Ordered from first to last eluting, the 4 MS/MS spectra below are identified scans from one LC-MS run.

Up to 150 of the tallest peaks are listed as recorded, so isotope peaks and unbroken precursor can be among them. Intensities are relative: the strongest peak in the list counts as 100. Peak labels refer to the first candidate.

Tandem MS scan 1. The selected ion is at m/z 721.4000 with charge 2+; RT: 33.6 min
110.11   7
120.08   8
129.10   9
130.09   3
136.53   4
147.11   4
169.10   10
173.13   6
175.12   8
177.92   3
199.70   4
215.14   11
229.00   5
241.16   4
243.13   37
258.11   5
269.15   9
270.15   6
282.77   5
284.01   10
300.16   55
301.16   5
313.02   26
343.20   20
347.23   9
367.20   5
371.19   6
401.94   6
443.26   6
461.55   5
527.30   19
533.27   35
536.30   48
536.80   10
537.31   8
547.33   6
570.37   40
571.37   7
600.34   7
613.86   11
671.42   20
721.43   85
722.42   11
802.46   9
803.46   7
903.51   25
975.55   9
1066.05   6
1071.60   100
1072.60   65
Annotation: 1071.60 -> y10+, 1072.60 -> y10+ 13C, 300.16 -> b3+, 536.30 -> y10++, 570.37 -> y5+, 243.13 -> b2+, 903.51 -> y8+, 343.20 -> a4+, 671.42 -> y6+, 527.30 -> y10-H2O++, 215.14 -> a2+, 169.10 -> internal AP, 536.80 -> y10++ 13C, 802.46 -> y7+, 175.12 -> y1+, 537.31 -> y10++ 13C2, 571.37 -> y5+ 13C, 600.34 -> y12++, 803.46 -> y7+ 13C, 371.19 -> b4+, 443.26 -> y8-H2O++, 270.15 -> internal PAT, 301.16 -> b3+ 13C, 258.11 -> internal EGA
Assignment: LEGAPATMTPKLGR
Est. probability: 0.99

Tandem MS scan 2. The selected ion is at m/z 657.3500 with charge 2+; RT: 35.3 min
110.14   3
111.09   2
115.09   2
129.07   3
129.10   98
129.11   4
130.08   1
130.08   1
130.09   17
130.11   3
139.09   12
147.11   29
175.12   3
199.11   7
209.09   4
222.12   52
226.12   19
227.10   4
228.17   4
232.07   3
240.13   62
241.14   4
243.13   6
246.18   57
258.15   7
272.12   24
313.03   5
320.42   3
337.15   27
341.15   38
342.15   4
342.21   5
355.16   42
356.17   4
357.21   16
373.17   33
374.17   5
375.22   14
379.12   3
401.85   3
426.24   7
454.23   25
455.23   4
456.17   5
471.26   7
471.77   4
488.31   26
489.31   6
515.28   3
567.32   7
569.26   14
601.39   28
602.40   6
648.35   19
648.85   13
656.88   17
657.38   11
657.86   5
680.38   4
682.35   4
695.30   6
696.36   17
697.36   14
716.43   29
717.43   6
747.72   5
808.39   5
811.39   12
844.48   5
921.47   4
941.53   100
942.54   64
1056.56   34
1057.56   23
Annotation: 941.53 -> y8+, 129.10 -> y1-H2O+, 942.54 -> y8+ 13C, 240.13 -> b2-H2O+, 246.18 -> y2+, 355.16 -> b3-H2O+, 341.15 -> internal DPQ, 1056.56 -> y9+, 373.17 -> b3+, 147.11 -> y1+, 716.43 -> y6+, 601.39 -> y5+, 488.31 -> y4+, 454.23 -> internal PQDI, 1057.56 -> y9+ 13C, 226.12 -> internal PQ, 648.35 -> precursor-H2O++, 696.36 -> internal PQDILE, 130.09 -> y1-NH3+, 357.21 -> y3-H2O+, 697.36 -> internal PQDILE 13C, 375.22 -> y3+, 648.85 -> precursor-H2O++ 13C, 567.32 -> internal PQDIL, 258.15 -> b2+, 717.43 -> y6+ 13C, 243.13 -> internal LE, 695.30 -> b6-H2O+, 489.31 -> y4+ 13C, 602.40 -> y5+ 13C, 808.39 -> b7-H2O+, 844.48 -> y7+, 342.21 -> internal DIL, 456.17 -> internal DPQD, 228.17 -> y2-H2O+, 356.17 -> b3-H2O+ 13C, 921.47 -> b8-H2O+, 455.23 -> internal PQDI 13C, 342.15 -> internal DPQ 13C, 241.14 -> b2-H2O+ 13C
Assignment: Q(deam)KDPQDILEVK
Est. probability: 0.99

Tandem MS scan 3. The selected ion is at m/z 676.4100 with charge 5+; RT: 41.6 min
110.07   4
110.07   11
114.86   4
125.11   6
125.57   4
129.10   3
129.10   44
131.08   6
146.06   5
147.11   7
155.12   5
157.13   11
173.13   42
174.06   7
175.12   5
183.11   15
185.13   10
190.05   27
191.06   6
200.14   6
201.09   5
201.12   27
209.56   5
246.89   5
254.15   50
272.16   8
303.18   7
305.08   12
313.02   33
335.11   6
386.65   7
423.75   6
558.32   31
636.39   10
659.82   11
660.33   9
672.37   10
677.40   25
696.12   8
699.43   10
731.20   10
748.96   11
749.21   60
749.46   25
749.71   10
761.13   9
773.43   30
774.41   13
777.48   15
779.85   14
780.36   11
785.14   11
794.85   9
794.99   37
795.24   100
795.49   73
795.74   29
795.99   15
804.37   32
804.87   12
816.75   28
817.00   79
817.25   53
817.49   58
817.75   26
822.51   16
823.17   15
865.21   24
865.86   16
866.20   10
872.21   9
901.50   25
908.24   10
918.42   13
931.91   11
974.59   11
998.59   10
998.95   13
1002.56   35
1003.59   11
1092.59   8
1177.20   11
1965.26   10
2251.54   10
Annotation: 254.15 -> b3-H2O+, 129.10 -> y1-H2O+, 173.13 -> a2+, 1002.56 -> y9+, 558.32 -> y5+, 773.43 -> y7+, 201.12 -> b2+, 901.50 -> y8+, 183.11 -> b2-H2O+, 1177.20 -> y22++, 785.14 -> y22+++, 931.91 -> y26+++, 672.37 -> y6+, 908.24 -> y25+++, 998.59 -> y28+++, 272.16 -> b3+, 147.11 -> y1+
Assignment: LSALAEAKKLAAITKLRAKGQ(deam)VLTKTNPNSIK
Est. probability: 0.85

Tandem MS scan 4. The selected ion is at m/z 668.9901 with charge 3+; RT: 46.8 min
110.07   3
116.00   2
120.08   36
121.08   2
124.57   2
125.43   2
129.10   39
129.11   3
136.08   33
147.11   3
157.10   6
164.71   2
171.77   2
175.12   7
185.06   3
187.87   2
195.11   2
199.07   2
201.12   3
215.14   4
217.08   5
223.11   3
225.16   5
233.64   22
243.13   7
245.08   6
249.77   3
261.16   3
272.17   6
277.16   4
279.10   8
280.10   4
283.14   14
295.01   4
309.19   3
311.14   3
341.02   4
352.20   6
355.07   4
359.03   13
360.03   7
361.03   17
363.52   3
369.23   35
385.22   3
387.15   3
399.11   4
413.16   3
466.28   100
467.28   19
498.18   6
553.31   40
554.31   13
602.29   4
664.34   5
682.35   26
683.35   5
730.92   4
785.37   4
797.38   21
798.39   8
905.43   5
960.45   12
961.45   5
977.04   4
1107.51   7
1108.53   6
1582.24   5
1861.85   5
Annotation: 466.28 -> y4+, 553.31 -> y5+, 129.10 -> a2+, 120.08 -> Imm-F, 369.23 -> y3+, 136.08 -> Imm-Y, 682.35 -> y6+, 233.64 -> y4++, 797.38 -> y7+, 467.28 -> y4+ 13C, 283.14 -> internal FY-CO, 554.31 -> y5+ 13C, 960.45 -> y8+, 279.10 -> internal YD, 798.39 -> y7+ 13C, 243.13 -> internal LE, 1107.51 -> y9+, 175.12 -> y1+, 272.17 -> y2+, 157.10 -> b2+, 245.08 -> internal DE, 352.20 -> y3-NH3+, 683.35 -> y6+ 13C, 664.34 -> y6-H2O+, 217.08 -> internal ES, 961.45 -> y8+ 13C, 785.37 -> b8+, 277.16 -> y5++, 215.14 -> internal LE-CO, 602.29 -> y10-NH3++, 387.15 -> internal GDDV, 261.16 -> internal LF, 311.14 -> internal FY, 199.07 -> internal ES-H2O, 195.11 -> internal PP, 121.08 -> Imm-F 13C
Assignment: GVLEGDDVLFYDESPPPR
Est. probability: 0.99

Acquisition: Sampled organism(s): Homo sapiens. Proteins were subjected to digestion with trypsin. Dissociation method: HCD.